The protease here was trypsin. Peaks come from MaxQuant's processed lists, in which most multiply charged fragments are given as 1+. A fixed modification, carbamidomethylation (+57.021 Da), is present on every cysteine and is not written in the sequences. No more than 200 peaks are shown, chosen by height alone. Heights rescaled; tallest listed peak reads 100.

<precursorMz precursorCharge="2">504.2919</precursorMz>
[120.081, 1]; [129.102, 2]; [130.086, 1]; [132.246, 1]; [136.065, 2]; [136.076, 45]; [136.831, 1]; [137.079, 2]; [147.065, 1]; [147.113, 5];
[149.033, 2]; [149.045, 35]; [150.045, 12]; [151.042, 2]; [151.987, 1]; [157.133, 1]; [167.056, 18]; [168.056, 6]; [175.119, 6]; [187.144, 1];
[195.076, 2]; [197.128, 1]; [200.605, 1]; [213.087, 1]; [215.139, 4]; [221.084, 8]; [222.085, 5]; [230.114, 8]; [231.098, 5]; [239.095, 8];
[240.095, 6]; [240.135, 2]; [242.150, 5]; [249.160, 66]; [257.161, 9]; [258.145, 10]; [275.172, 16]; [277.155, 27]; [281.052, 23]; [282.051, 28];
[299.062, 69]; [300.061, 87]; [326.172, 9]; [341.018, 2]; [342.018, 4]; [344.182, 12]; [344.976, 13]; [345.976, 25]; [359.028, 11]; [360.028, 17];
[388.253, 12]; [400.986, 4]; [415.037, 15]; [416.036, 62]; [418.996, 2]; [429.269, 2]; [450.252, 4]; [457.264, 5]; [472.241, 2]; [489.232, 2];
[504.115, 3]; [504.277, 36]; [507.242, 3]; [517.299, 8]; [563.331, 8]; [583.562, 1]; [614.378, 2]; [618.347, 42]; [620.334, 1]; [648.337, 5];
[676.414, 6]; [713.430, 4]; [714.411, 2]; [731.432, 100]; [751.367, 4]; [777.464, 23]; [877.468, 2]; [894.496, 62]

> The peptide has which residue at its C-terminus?
It is lysine (K).

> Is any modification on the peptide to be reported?
Modifications to report: none.

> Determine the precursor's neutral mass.
M = (m/z − 1.00728) × 2 = 1006.569 Da.

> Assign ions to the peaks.
* 147.113 = y1 +K
* 275.172 = y2 +Q
* 388.253 = y3 +I
* 517.299 = y4 +E
* 618.347 = y5 +T
* 731.432 = y6 +L
* 894.496 = y7 +Y
* 277.155 = b2 +IY
* 620.334 = b5 +LTE
* 129.102 = y1-H2O
* 130.086 = y1-NH3
* 257.161 = y2-H2O
* 258.145 = y2-NH3
* 714.411 = y6-NH3
* 877.468 = y7-NH3
* 249.160 = a2
* 187.144 = LT-CO internal
* 197.128 = LT-H2O internal
* 213.087 = TE-H2O internal
* 215.139 = LT internal
* 231.098 = TE internal
* 242.150 = IQ internal
* 326.172 = LTE-H2O internal
* 344.182 = LTE internal
* 457.264 = LTEI internal
* 472.241 = TEIQ internal
* 507.242 = YLTE internal
* 136.076 = imm Y
* 137.079 = imm Y 13C

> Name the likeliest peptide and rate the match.
IYLTEIQK
Confidence: very high, 99%
Competing matches: n/a

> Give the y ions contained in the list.
y1, y2, y3, y4, y5, y6 and y7.

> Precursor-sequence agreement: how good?
Referenced to the computed m/z of 504.2922, the error is -0.6 ppm.

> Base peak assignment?
m/z 731.432 is labelled y6, which refers to the last 6 residues (LTEIQK), charge 1+.

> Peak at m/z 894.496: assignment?
The ion y7 accounts for m/z 894.496: the last 7 residues (YLTEIQK), charge 1+.